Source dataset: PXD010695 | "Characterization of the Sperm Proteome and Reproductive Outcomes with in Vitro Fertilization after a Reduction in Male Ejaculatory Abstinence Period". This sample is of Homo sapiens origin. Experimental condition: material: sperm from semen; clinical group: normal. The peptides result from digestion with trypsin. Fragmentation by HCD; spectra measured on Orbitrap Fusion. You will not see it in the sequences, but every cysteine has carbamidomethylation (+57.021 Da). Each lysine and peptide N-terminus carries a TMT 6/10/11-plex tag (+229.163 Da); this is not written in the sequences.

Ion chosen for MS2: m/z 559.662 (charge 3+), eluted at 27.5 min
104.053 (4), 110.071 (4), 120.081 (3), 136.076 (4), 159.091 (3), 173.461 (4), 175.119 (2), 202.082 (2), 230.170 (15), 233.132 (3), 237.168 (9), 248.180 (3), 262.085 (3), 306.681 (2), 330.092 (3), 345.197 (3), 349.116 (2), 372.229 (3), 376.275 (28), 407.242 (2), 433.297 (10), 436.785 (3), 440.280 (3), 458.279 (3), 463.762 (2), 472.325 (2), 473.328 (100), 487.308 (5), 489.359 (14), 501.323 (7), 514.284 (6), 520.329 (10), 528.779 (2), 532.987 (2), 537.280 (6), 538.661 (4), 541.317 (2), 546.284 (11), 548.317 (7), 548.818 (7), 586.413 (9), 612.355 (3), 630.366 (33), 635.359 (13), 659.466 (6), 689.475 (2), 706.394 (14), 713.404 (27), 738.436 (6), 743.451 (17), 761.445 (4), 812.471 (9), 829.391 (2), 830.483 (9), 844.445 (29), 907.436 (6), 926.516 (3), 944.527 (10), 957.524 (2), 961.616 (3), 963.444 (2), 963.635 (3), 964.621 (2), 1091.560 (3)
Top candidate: DLTALSNM(+15.99)LPK (prob. 0.99)
Molecular formula: C68[13C]8H131N15[15N]2O22S
Calculated monoisotopic mass: 1675.9584 Da
Intensity explained: 50%
Cleavages seen: 9 of 10
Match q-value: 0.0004
Protein's organism: Homo sapiens
Residues the ladder does not order: T3-A4
Fragment ions:
| m/z | ion |
|---|---|
| 104.053 | M immonium |
| 202.082 | internal-SN |
| 230.170 | tag ion |
| 237.168 | y2²⁺ |
| 262.085 | internal-NM(+15.99) |
| 345.197 | b1 |
| 349.116 | internal-SNM(+15.99) |
| 376.275 | y1 |
| 458.279 | b2 |
| 473.328 | y2 |
| 541.317 | b3-H2O |
| 586.413 | y3 |
| 612.355 | b4-H2O |
| 630.366 | b4 |
| 743.451 | b5 |
| 812.471 | b6-H2O |
| 830.483 | b6 |
| 926.516 | b7-H2O |
| 944.527 | b7 |
| 1091.560 | b8 |